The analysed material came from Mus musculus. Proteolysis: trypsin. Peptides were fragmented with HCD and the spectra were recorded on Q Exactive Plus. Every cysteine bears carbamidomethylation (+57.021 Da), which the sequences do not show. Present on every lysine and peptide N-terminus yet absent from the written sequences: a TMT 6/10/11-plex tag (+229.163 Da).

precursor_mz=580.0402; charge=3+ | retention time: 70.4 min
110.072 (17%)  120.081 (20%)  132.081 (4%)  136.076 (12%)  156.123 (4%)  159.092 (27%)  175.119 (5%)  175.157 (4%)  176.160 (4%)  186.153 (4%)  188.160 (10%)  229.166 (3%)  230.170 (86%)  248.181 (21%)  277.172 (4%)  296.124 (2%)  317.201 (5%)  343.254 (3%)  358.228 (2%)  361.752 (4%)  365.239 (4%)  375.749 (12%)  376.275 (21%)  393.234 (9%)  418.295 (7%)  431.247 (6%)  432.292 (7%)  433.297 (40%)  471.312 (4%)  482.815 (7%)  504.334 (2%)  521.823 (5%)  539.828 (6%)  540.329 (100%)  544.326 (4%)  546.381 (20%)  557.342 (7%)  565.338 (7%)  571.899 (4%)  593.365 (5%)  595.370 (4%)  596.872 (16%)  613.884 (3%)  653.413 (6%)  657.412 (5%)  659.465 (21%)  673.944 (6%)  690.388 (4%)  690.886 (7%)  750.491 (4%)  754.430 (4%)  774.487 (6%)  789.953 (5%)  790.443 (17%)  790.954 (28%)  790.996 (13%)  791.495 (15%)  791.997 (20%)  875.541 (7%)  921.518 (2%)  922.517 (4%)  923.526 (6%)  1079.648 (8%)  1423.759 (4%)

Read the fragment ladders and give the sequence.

Converting the precursor at m/z 580.0402 (3+) to neutral mass gives 1737.099 Da.

Reading the y ions from the C-terminus, with water plus a proton (19.018) as the start:
y1 376.275: +357.257 = K(+229.16)
y2 433.297: +57.022 = G
y3 546.381: +113.084 = L/I
y4 659.465: +113.084 = L/I
y5 774.487: +115.022 = D
y6 875.541: +101.054 = T
Subtracting the last y ion from MH+: 862.57 = residues not identified by this step

b series, read from the N-terminus, beginning at a proton (1.007):
b1 393.234: +392.227 = Y with the terminal +229.16
b2 750.491: +357.257 = K(+229.16)
b ion 1079.648: +329.157 = residues not identified by this step

The complement of y 875.541 lies 113.08 from b 750.491: L/I

The peptide that matches is YKITDIIGK, with a calculated mass of 1737.101 Da. The masses do not tell L from I, so that choice is not read from the ladders.

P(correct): 99%
Annotation: {"136.08": "imm(Y)", "230.17": "intact tag", "365.24": "a1", "375.75": "b2²⁺", "376.28": "y1", "393.23": "b1", "432.29": "b3²⁺", "433.30": "y2", "482.82": "b4²⁺", "540.33": "b5²⁺", "546.38": "y3", "596.87": "b6²⁺", "653.41": "b7²⁺", "659.47": "y4", "750.49": "b2", "774.49": "y5", "875.54": "y6", "1079.65": "b5"}